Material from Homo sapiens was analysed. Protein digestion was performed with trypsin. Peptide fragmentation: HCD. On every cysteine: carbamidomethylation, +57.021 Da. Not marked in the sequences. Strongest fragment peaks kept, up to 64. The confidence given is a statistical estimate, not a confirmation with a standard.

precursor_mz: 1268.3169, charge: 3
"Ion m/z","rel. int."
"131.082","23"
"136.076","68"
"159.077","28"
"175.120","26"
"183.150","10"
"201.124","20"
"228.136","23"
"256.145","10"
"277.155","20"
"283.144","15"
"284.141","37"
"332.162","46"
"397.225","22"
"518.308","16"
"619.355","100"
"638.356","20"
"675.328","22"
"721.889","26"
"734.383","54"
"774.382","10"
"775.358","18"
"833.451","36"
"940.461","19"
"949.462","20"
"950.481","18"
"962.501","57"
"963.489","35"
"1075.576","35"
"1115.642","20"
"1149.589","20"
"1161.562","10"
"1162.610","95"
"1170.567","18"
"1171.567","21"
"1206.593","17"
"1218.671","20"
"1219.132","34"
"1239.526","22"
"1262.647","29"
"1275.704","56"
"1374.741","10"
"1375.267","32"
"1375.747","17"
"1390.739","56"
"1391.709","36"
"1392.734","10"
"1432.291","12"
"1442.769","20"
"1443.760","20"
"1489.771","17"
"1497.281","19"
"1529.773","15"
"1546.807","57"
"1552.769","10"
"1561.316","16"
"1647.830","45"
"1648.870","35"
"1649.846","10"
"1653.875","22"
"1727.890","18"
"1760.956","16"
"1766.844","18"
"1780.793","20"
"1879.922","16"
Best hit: VSYFGEQEDQALGRSVLYLTGVDISLEVDTGRTGK
Confidence: 99%
Explained intensity: 58%; Observed mass: 3801.929 Da; Residues the ladder does not order: V1-F4, G5-D9, Q10-L12, G13-V16, G31-K35
Peak identities: 131.082 internal TG-CO | 136.076 imm Y | 159.077 internal TG | 201.124 internal IS | 277.155 internal LY | 332.162 b_3-H2O | 518.308 y_5 | 619.355 y_6 | 638.356 y_12 2+ | 734.383 y_7 | 833.451 y_8 | 940.461 b_17 2+ | 962.501 y_9 | 1075.576 y_10 | 1162.610 y_11 | 1218.671 y_23 2+ | 1262.647 p-NH3 3+ | 1275.704 y_12 | 1374.741 y_26 2+ | 1390.739 y_13 | 1489.771 y_14 | 1529.773 y_15-NH3 | 1546.807 y_15 | 1647.830 y_16 | 1653.875 y_31 2+ | 1760.956 y_17 | 1766.844 b_16 | 1879.922 b_17